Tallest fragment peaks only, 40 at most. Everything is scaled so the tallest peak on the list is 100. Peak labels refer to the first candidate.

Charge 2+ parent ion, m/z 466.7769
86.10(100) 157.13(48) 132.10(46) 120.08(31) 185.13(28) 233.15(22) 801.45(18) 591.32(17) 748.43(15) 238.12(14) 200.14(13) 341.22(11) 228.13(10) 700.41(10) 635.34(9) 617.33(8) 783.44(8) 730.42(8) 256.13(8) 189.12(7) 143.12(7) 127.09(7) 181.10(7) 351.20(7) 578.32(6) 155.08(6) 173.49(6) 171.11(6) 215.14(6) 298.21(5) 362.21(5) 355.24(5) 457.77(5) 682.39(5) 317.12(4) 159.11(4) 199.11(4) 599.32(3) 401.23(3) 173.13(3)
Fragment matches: y(1) = 132.10; y(2) = 233.15; y(5) = 578.32; y(6) = 635.34; y(7) = 748.43; b(2) = 185.13; b(3) = 298.21; b(4) = 355.24; b(7) = 700.41; b(8) = 801.45; y(2)-H2O = 215.14; y(3)-H2O = 362.21; y(6)-H2O = 617.33; y(7)-H2O = 730.42; b(7)-H2O = 682.39; b(8)-H2O = 783.44; a(2) = 157.13; prec-H2O(2+) = 457.77; internal-GP-CO = 127.09; internal-LG-CO = 143.12; internal-GP = 155.08; internal-LG = 171.11; internal-PT-H2O = 181.10; internal-PT = 199.11; internal-GPT-H2O = 238.12; internal-GPT = 256.13; Imm-L/I = 86.10; Imm-F = 120.08
Potential peptides:
1. AILGPTFTL - confident
Modified residues: none | Formula: C45H73N9O12 | Calculated mass: 931.5379 Da | Error: +1.5 ppm | Protein: 3-hydroxy-3-methylglutaryl-coenzyme A reductase (HMGCR, P04035) | Organism: Homo sapiens

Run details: Taxonomy: Homo sapiens. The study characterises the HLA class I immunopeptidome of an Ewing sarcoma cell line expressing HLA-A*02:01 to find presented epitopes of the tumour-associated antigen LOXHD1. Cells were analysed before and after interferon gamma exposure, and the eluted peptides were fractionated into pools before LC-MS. Experimental condition: run type: fraction series; strain: SK-N-MC expressing HLA-A*02:01; material: cells; health: Ewing sarcoma; treatment: interferon gamma; dose: 100 IU/mL; time: 24 h; extract: HLA class I peptides (bb7.2 immunoprecipitation); fraction: 2. Digestion protocol: none (no protease). The fragmentation method was HCD, and the measurements were made on Orbitrap Fusion.